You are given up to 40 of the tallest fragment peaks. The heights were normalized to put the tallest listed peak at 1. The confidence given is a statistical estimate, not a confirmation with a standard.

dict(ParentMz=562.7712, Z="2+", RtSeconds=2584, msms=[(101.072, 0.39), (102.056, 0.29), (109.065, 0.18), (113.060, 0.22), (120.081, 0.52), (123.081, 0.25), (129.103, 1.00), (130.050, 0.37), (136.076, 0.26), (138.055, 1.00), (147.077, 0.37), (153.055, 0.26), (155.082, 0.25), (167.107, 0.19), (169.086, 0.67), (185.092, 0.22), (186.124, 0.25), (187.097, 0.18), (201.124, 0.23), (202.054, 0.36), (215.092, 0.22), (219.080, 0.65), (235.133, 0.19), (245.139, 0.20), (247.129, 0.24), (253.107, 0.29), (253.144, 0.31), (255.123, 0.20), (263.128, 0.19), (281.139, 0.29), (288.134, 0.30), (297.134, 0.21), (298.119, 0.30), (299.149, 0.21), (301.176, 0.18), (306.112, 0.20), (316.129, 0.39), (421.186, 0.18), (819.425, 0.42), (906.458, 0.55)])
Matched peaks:
- y(7), 819.425
- y(8), 906.458
- b(2), 219.080
- b(3), 306.112
- b(2)-64, 155.082
- immonium E, 102.056
- immonium F, 120.081
Best hit: AM[Oxidation]SPEEFGKL (0.60)
Neutral mass: 1123.528 Da

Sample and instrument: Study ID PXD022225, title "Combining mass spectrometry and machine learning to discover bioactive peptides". Organism(s): Mus musculus. Sample details: material: brain; strain: C57BL/KS; genotype: Lepr db/+; health: lean control; time: age 15 weeks. The peptides were not produced by a protease digestion step. Note that fragmentation was by HCD.